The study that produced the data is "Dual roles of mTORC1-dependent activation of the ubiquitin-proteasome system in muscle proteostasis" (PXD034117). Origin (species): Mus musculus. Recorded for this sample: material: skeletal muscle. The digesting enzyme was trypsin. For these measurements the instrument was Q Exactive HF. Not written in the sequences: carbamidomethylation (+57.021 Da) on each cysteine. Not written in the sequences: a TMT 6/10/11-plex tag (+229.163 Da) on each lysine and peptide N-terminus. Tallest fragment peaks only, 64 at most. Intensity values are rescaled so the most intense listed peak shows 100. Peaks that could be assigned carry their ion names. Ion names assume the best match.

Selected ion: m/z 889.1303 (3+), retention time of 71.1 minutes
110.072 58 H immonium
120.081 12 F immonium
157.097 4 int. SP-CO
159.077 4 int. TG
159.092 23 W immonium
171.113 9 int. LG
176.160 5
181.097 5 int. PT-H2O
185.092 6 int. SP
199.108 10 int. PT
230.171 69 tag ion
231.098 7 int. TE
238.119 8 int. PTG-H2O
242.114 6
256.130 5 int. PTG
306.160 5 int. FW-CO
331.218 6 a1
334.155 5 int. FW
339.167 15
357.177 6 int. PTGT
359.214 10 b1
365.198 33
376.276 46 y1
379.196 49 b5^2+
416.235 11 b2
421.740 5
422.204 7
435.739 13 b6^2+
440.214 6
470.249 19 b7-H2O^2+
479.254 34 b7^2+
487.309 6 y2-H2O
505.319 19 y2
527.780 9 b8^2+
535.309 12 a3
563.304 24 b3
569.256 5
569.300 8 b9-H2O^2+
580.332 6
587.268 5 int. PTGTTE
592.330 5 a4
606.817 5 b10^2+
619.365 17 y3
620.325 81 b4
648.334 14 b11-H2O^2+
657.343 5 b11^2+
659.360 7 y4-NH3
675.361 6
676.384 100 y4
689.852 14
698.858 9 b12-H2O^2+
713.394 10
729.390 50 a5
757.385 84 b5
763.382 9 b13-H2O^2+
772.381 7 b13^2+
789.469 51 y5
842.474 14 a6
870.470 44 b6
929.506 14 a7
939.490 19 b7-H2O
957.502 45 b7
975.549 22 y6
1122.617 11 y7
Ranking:
1. EGFGHLSPTGTTEFWLGNEK (0.99)
PTMs: only the fixed ones
Formula: C116[13C]8H183N27[15N]2O36
Monoisotopic mass: 2664.3590 Da
Precursor mass error: +3.8 ppm
Backbone bonds with an ion: 17 of 19
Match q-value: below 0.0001
Protein match: Fibrinogen gamma chain (Fgg, Q8VCM7)
Position in protein: 238-257
Taxon: Mus musculus
Observed mass: 2664.369 Da